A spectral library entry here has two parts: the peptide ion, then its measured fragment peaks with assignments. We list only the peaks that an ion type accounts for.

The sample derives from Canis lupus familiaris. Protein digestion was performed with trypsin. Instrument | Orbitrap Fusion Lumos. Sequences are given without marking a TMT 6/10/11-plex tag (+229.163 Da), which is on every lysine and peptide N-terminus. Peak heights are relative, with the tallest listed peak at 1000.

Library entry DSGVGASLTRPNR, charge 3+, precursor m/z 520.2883
- 230.170(1000) intact tag
- 489.251(462) b3
- 645.343(435) b5
- 626.338(378) y5-NH3
- 386.215(305) y3
- 175.119(272) y1
- 1214.662(256) y12
- 803.406(229) b7
- 588.319(217) b4
- 826.455(170) y7-NH3
- 954.517(156) y9-NH3
- 1384.726(122) b12
- 716.378(110) b6
- 514.284(109) precursor-H2O^3
- 525.291(91) y4-NH3
- 739.424(88) y6-NH3
- 369.188(82) y3-NH3
- 345.195(73) b1
- 422.246(71) y7^2
Confidence: 99%

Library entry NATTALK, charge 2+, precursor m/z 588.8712
- 230.170(1000) intact tag
- 376.276(661) y1
- 344.213(458) b1
- 688.384(415) b5
- 415.251(340) b2
- 489.360(333) y2
- 833.530(328) y6
- 661.446(304) y4
- 801.467(289) b6
- 617.346(283) b4
- 762.494(280) y5
- 560.398(268) y3
- 516.299(263) b3
- 387.256(232) a2
- 316.218(165) a1
- 773.473(74) a6
- 660.391(71) a5
- 670.372(63) b5-H2O
- 488.305(55) a3
- 599.334(46) b4-H2O
- 498.287(35) b3-H2O
Confidence: 99%